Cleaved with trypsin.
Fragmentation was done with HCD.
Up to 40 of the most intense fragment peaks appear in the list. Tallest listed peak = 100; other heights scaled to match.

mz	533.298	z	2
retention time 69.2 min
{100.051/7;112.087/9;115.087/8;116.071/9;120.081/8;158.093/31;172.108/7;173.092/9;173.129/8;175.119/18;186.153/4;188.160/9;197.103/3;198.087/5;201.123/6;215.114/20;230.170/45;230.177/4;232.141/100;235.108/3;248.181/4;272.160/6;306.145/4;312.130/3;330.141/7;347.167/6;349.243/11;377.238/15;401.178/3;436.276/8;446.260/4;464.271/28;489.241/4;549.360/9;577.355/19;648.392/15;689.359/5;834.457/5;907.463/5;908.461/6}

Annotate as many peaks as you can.
- 175.119: y_1 +R
- 232.141: y_2 +G
- 347.167: y_3 +D
- 489.241: y_5 +AA
- 689.359: y_7 +SI
- 377.238: b_1 +(tmt)-F
- 464.271: b_2 +S
- 577.355: b_3 +I
- 648.392: b_4 +A
- 834.457: b_6 +AD
- 158.093: y_1-NH3
- 215.114: y_2-NH3
- 330.141: y_3-NH3
- 401.178: y_4-NH3
- 446.260: b_2-H2O
- 349.243: a_1
- 436.276: a_2
- 549.360: a_3
- 173.129: int(SI-CO)
- 201.123: int(SI)
- 272.160: int(SIA)
- 112.087: imm R-NH3
- 120.081: imm F
- 230.170: whole tag

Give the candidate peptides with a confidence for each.
(tmt)-FSIAADGR (prob. 0.99)

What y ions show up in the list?
y1, y2, y3, y5 and y7.

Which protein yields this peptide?
Splicing factor 3B subunit 3 (Sf3b3, Q9W0M7), residues 905 to 912.